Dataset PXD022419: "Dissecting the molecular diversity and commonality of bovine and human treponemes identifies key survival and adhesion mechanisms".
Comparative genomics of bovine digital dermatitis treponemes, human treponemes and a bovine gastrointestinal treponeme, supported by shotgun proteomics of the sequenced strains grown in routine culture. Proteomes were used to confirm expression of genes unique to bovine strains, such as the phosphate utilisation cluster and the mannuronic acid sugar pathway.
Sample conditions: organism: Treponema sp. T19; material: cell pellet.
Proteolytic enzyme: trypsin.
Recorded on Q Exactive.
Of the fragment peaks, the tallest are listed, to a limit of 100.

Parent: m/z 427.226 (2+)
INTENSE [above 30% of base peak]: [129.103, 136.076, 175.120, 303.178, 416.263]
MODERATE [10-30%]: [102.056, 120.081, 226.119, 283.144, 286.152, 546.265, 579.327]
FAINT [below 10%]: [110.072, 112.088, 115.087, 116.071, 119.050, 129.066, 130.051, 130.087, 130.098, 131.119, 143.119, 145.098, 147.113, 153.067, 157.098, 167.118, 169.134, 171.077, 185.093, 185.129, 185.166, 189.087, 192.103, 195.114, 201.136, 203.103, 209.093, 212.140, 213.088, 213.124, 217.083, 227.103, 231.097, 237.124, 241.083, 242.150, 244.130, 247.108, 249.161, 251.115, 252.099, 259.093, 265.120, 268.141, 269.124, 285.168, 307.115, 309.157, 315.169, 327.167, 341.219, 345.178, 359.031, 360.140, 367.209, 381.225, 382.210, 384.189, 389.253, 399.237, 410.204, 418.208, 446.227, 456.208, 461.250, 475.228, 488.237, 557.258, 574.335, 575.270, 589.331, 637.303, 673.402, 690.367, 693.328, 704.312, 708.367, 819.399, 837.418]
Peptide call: YTAETLR
ID confidence: 0.75
Other possibilities: something else (prob. 0.25)
Precursor neutral mass: 852.437 Da
Annotated peaks:
y1	175.120
y3	389.253
y5	589.331
b2	265.120
b2-H2O	247.108
a2	237.124
imm E	102.056
imm R-NH3	112.088
imm Y	136.076
Looks chimeric with: TDKTEEYLQR (3+, m/z 428.22): b2 217.083, y2 303.178, b3 345.178, y3 416.263, b4 446.227, b5 575.270, y4 579.327, b6 704.312, y5 708.367, y6 837.418